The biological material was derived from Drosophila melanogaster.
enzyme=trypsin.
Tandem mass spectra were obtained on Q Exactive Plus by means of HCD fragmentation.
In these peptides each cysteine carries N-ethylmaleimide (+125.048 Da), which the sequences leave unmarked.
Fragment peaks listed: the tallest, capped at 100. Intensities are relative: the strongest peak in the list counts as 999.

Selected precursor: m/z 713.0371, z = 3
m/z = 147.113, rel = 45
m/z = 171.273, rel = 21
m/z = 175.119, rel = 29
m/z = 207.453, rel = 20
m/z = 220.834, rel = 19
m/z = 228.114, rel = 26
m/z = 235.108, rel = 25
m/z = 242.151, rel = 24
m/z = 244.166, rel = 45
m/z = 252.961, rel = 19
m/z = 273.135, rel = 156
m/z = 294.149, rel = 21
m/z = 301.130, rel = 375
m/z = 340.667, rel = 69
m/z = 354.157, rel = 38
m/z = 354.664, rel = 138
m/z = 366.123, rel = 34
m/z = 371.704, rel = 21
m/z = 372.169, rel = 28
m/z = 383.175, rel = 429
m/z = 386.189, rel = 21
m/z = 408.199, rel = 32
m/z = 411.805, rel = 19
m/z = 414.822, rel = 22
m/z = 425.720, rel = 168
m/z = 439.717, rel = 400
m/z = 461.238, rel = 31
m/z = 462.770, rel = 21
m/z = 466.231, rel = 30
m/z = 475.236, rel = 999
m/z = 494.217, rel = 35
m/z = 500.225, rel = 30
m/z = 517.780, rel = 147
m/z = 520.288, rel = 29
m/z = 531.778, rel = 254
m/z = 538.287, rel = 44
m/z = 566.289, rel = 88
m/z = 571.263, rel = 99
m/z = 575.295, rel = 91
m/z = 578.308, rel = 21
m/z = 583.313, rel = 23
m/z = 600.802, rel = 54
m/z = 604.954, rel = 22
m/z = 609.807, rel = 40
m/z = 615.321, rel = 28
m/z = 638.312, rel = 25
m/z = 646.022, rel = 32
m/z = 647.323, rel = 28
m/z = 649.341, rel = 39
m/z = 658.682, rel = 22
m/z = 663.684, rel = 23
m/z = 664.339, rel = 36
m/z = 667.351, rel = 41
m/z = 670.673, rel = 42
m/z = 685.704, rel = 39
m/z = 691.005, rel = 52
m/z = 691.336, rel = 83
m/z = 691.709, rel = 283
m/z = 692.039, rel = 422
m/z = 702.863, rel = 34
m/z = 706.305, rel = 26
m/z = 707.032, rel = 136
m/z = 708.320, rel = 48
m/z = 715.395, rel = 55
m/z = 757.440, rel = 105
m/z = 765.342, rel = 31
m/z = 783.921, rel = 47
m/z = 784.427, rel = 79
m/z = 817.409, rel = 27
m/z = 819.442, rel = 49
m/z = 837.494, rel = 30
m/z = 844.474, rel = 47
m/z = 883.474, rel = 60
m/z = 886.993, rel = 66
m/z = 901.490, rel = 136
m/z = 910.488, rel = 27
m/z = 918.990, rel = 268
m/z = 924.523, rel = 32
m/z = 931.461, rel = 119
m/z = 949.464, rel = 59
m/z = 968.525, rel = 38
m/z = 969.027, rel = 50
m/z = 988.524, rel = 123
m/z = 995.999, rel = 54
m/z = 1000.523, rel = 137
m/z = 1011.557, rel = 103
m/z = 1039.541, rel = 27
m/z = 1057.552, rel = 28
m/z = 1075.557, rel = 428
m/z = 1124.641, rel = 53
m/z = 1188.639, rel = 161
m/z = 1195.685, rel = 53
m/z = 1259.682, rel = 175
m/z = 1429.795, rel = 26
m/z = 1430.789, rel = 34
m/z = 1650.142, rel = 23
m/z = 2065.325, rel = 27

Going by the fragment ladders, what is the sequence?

The precursor's neutral mass is 2136.089 Da, given m/z 713.0371 and charge 3+.

For the y series, read from the C-terminus and start from water plus a proton (19.018):
y1 147.113: +128.095 = K
y2 294.149: +147.036 = M(+15.99)
y(n) 757.440: +463.291 = a gap of unknown composition
y(n) 844.474: +87.034 = S
y(n) 901.490: +57.016 = G
y(n) 988.524: +87.034 = S
y(n) 1075.557: +87.033 = S
y(n) 1188.639: +113.082 = L/I
y(n) 1259.682: +71.043 = A
y(n) 1429.795: +170.113 = possibly A + V, or G + L/I (order not shown)
Delta (MH+ - last y): 707.30 = a gap of unknown composition

b ladder, starting at 1.007 for a proton, read from the N-terminus:
b2 301.130: +300.123 = possibly H + Y, or N + W (order not shown)
b3 372.169: +71.039 = A
b4 500.225: +128.056 = Q
b5 571.263: +71.038 = A
b6 708.320: +137.057 = H
b7 765.342: +57.022 = G
b9 949.464: +184.122 = possibly A + L/I (order not shown)

Joining the ladders at b 765.342 and y 1259.682: 113.08 = L/I

These steps get as far as [300.123 Da]AQAHGLALSSGS[463.291 Da]M[Oxidation]K, leaving the gaps open. Any L could be I.

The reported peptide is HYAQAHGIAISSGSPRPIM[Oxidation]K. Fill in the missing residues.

300.123 Da is HY, whose residues add up to 300.122.
463.291 Da is PRPI, whose residues add up to 463.291.
The peptide's calculated mass is 2136.090 Da.

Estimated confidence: almost certain
Fragment matches: {"y1": 147.11, "y2": 294.15, "y6": 757.44, "y7": 844.47, "y8": 901.49, "y9": 988.52, "y10": 1075.56, "y10 2+": 538.29, "y11": 1188.64, "y12": 1259.68, "y14": 1429.80, "y14 2+": 715.40, "y15 2+": 783.92, "y16 2+": 819.44, "y17 2+": 883.47, "y18 2+": 918.99, "y19 2+": 1000.52, "y19 3+": 667.35, "b2": 301.13, "b3": 372.17, "b4": 500.23, "b5": 571.26, "b6": 708.32, "b6 2+": 354.66, "b7": 765.34, "b7 2+": 383.18, "b8 2+": 439.72, "b9": 949.46, "b9 2+": 475.24, "b10 2+": 531.78, "b11 2+": 575.30, "b13 2+": 647.32, "b16 2+": 817.41, "b19 2+": 996.00, "y8-CH4SO": 837.49, "y9-CH4SO": 924.52, "y10-CH4SO": 1011.56, "y10-H2O": 1057.55, "y11-CH4SO": 1124.64, "y12-CH4SO": 1195.69, "y18-CH4SO 2+": 886.99, "y19-CH4SO 2+": 968.53, "b3-H2O": 354.16, "b9-H2O": 931.46, "b9-H2O 2+": 466.23, "b11-H2O 2+": 566.29, "b12-H2O 2+": 609.81, "b13-H2O 2+": 638.31, "a2": 273.14, "parent-CH4SO 3+": 691.71, "parent-H2O 3+": 707.03, "int(YA)": 235.11, "int(GIA)": 242.15, "int(AQAH)": 408.20, "parent-CH4SO 3+ iso1": 692.04, "y15 2+ iso1": 784.43, "y19-CH4SO 2+ iso1": 969.03, "y14 iso1": 1430.79}